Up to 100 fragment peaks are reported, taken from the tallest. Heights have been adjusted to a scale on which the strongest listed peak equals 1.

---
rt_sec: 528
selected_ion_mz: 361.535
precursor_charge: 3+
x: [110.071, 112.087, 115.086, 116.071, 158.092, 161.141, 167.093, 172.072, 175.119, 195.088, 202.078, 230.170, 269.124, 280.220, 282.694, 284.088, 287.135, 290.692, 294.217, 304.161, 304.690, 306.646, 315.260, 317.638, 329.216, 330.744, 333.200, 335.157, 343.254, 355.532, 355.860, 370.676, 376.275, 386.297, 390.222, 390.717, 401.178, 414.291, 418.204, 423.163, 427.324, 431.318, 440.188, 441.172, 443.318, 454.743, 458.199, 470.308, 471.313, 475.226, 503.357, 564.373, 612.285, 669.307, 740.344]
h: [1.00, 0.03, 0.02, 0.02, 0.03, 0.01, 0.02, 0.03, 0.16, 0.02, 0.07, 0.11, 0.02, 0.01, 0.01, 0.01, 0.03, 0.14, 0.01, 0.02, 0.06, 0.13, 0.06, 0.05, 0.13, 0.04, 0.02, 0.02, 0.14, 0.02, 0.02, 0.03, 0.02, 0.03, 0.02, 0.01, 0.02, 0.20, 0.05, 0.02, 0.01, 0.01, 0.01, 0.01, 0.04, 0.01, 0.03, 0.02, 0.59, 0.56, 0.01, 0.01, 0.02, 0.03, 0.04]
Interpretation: (+229.16)-LAGHGNER, 99%
PTMs: a TMT 6/10/11-plex tag on the N-terminus
Calculated mass: 1081.5831 Da
Observed mass: 1081.583 Da
Specificity: one end was not made by the enzyme
Order not shown by the fragments: none
What each peak is: 110.071 = imm H | 471.313 = b3 | 475.226 = y4 | 414.291 = b2 | 175.119 = y1 | 343.254 = b1 | 306.646 = y5²⁺ | 230.170 = cleaved tag | 304.690 = b4²⁺ | 315.260 = a1 | 418.204 = y3 | 740.344 = y7 | 443.318 = a3 | 458.199 = y4-NH3 | 112.087 = imm R-NH3 | 172.072 = int(GN) | 386.297 = a2 | 370.676 = y7²⁺ | 158.092 = y1-NH3 | 287.135 = y2-NH3 | 669.307 = y6 | 304.161 = y2 | 612.285 = y5 | 333.200 = b5²⁺ | 167.093 = int(GH-CO) | 355.860 = precursor-NH3³⁺ | 355.532 = precursor-H2O³⁺ | 195.088 = int(GH) | 335.157 = y6²⁺ | 401.178 = y3-NH3 | 390.222 = b6²⁺ | 454.743 = b7²⁺

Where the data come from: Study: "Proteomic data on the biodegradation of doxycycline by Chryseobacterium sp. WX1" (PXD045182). Organism of origin: Chryseobacterium sp. P567. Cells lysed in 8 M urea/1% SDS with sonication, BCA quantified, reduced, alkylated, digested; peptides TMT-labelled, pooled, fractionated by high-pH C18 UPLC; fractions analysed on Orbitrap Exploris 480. Experimental condition: strain: WX1; material: cells; time: 24 h; medium: doxycycline degradation medium. The enzyme used for digestion was trypsin. The spectra come from Orbitrap Exploris 480, and fragmentation was by HCD.